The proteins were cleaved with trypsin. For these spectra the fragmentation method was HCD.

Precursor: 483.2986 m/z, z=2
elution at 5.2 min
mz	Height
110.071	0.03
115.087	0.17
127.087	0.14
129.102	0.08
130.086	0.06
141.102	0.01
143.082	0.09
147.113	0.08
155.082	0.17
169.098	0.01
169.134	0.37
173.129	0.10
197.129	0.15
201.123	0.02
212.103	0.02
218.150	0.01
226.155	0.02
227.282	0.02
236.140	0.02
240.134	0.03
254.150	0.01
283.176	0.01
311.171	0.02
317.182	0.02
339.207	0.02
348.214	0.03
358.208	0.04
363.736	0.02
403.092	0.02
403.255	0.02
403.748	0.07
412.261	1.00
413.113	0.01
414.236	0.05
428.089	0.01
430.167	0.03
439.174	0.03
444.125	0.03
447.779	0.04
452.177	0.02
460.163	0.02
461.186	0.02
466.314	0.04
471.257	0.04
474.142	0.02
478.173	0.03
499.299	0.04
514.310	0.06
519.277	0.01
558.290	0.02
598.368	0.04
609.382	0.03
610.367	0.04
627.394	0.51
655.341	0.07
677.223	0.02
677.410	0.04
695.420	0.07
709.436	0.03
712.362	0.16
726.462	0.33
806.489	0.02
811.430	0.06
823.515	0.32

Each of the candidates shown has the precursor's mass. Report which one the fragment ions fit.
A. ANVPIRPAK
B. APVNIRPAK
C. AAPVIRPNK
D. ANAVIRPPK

(C)

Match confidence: 99%
Peak identities: {"a2": 115.087, "y1-H2O": 129.102, "y1-NH3": 130.086, "int. AP-CO": 141.102, "b2": 143.082, "y1": 147.113, "int. AP": 169.098, "int. PV-CO": 169.134, "int. PV": 197.129, "int. PN": 212.103, "b3": 240.134, "b4": 339.207, "y3": 358.208, "y6 2+": 363.736, "y7-NH3 2+": 403.748, "y7 2+": 412.261, "y8 2+": 447.779, "int. PVIR": 466.314, "y4": 514.310, "y5-NH3": 610.367, "y5": 627.394, "int. PVIRPN": 677.410, "y6-NH3": 709.436, "y6": 726.462, "y7-NH3": 806.489, "y7": 823.515}